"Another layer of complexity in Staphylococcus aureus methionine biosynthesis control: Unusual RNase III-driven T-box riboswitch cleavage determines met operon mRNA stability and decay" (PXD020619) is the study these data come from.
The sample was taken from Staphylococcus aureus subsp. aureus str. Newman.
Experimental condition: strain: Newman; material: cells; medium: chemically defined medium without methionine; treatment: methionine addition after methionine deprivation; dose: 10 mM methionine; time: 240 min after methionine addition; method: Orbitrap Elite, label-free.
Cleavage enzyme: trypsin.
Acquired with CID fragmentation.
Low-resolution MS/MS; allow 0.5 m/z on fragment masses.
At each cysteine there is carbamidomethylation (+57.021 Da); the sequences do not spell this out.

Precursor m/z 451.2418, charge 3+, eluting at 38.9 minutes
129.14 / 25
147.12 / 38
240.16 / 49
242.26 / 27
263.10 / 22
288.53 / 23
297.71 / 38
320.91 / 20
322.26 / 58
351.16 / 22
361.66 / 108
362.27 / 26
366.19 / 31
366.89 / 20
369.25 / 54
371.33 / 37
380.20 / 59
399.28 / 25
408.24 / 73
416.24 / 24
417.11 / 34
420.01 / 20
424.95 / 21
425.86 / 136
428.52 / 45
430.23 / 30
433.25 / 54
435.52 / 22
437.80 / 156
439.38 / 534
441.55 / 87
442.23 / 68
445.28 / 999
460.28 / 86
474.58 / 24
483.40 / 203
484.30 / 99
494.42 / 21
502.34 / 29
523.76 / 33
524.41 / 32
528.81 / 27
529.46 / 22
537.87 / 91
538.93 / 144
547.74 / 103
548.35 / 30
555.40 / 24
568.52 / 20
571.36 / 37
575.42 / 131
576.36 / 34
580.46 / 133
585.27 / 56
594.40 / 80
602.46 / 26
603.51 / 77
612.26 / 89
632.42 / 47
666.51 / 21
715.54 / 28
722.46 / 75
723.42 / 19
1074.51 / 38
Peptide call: EKEDKFDSIIK, 0.99
PTMs: none | Molecular formula: C60H98N14O21 | Calculated monoisotopic mass: 1350.7031 Da | Precursor mass error: +0.4 ppm | Backbone bonds with an ion: 7 of 10 | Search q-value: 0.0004 | Order taken from the database: E1-K2, S8-I10
What each peak is:
129.14  y1-H2O
147.12  y1
240.16  b2-H2O
242.26  y2-H2O
361.66  y6^2+
369.25  b3-H2O
425.86  y7^2+
437.80  b7-H2O^2+
445.28  precursor-H2O^3+
460.28  y4
483.40  y8^2+
502.34  b4
537.87  b9-H2O^2+
538.93  y9-H2O^2+
547.74  y9^2+
575.42  y5
576.36  y5 isotope
594.40  b10-H2O^2+
612.26  y10^2+ or b5-H2O
722.46  y6
723.42  y6 isotope
1074.51  b9-H2O